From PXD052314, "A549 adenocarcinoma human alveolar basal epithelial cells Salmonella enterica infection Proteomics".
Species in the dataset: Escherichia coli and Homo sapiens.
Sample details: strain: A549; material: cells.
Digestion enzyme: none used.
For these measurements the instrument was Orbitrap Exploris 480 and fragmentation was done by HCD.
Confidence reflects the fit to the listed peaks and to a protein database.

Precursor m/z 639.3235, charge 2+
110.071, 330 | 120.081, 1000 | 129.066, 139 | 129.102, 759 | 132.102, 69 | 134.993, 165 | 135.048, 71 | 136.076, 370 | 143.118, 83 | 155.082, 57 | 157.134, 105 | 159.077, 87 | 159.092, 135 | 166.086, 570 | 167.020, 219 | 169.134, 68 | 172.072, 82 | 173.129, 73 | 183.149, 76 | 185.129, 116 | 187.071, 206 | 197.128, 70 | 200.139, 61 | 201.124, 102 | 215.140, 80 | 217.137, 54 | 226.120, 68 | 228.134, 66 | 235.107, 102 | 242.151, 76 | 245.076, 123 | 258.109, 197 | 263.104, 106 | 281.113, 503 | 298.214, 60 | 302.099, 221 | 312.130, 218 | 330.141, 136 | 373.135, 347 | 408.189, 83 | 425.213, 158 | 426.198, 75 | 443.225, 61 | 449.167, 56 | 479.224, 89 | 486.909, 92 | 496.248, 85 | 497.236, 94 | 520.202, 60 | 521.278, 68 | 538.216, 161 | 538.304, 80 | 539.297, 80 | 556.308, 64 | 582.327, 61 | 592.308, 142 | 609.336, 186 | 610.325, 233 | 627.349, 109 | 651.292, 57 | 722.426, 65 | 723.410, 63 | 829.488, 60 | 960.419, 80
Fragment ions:
mz,ion
120.08,imm F
129.07,AG internal
157.13,LA-CO internal
159.08,GT internal
166.09,y1
172.07,b2
185.13,LA internal
187.07,GE internal
197.13,TI-H2O internal
215.14,TI internal
242.15,IAG internal
245.08,ED internal
258.11,AGE internal
263.10,y2-H2O
281.11,y2
298.21,ILA internal
302.10,GED internal
312.13,b4-H2O
330.14,b4
373.14,AGED internal
425.21,b5-H2O
426.20,b5-NH3
443.23,b5
449.17,y4-H2O
520.20,y5-H2O
538.22,y5
538.30,b6-H2O
556.31,b6
609.34,b7-H2O
610.33,b7-NH3
627.35,b7
722.43,b8-H2O
723.41,b8-NH3
Top candidate: NGGTILAIAGEDF - confident, 99%
Modifications: none
Matched intensity: 60%
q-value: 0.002
Protein: Proteasome subunit beta type-1 (PSMB1, P20618)
Taxon: Homo sapiens